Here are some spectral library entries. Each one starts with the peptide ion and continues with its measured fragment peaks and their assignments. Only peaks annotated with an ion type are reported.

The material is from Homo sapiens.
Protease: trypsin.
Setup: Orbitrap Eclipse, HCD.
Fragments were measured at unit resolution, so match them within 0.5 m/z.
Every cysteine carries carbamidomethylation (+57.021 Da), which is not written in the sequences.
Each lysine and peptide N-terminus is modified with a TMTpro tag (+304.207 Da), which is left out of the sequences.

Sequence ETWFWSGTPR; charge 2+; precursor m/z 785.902
<peaks>
[255.12,64] = y2-NH3,
[272.12,40] = y2,
[430.23,26] = y4,
[434.38,50] = b1,
[721.40,80] = b3,
[776.73,76] = prec-H2O^2,
[840.55,27] = a4,
[868.45,72] = b4,
[1137.61,100] = y9
</peaks>
Confidence in the match: strong